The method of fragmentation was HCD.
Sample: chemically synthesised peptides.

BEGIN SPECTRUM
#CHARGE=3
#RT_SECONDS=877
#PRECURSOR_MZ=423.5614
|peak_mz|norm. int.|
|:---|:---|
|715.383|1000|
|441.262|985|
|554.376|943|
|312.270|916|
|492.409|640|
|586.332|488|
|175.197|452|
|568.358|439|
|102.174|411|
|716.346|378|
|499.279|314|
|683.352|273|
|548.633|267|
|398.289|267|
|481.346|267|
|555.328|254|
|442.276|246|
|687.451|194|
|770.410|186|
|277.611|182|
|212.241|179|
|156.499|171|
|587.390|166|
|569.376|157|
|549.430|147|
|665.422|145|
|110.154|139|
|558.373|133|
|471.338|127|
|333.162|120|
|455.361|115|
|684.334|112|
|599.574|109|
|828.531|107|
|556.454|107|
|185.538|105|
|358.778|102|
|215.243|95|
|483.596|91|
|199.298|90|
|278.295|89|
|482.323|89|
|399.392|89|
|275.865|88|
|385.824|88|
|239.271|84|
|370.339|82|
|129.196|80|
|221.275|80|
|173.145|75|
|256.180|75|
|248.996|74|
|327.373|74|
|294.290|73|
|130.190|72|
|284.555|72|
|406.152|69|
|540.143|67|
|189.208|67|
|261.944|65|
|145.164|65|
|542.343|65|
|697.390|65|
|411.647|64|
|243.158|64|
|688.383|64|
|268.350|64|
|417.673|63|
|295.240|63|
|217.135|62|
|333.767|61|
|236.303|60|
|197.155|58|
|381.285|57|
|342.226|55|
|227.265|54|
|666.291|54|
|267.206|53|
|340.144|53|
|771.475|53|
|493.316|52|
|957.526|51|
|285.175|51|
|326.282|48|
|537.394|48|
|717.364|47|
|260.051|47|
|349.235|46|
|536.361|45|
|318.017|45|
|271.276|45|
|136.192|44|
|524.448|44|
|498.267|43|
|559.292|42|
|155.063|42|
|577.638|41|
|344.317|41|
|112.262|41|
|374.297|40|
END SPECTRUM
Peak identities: 256.18 is b2, 586.33 is b6, 683.35 is y5, 715.38 is b7
Candidates:
  VRAATSELEHR (confidence 65%)
Observed mass: 1267.662 Da